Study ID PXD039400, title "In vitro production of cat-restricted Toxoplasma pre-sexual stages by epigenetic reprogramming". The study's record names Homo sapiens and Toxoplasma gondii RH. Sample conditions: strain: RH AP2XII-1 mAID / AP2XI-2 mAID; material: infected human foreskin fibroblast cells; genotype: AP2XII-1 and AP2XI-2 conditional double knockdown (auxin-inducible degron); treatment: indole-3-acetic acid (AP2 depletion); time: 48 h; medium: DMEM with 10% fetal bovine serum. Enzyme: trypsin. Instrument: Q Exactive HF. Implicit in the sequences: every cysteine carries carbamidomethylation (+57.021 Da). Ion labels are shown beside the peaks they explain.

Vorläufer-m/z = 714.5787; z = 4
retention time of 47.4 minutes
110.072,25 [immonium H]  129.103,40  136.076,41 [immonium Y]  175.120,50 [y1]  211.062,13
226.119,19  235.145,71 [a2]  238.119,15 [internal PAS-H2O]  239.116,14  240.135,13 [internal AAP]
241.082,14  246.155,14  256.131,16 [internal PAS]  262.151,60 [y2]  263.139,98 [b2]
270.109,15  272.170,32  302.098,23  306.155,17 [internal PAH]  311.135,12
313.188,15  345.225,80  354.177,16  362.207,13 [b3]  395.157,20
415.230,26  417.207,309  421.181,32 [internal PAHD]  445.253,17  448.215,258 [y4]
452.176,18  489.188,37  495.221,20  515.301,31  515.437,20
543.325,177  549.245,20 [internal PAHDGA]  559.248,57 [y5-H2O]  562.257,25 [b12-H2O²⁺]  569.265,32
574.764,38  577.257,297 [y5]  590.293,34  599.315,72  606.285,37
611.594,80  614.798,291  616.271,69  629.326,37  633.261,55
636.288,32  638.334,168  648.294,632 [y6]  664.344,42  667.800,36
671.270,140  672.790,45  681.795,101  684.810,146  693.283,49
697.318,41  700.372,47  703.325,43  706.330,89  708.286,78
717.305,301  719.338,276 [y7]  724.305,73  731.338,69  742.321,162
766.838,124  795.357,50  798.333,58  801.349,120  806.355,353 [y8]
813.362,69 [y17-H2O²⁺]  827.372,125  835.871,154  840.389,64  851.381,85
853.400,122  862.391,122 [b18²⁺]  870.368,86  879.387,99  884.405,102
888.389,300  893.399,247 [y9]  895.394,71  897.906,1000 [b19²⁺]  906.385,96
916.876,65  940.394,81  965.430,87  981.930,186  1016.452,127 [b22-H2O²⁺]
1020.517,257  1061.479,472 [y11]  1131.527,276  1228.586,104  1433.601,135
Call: VYVPAHDGAGSSAESHSAAPASSAAEGESR (90%)
Chemical formula: C117H179N37O47
Error: +3.6 ppm
Bonds covered: 12 of 29
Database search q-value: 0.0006
Protein match: Putative vacuolar protein sorting-associated protein (BN1205_008660, V4YN30)
Protein positions: 338-367
Residues the ladder does not order: V1-Y2, P4-A18, P20-A21, G27-E28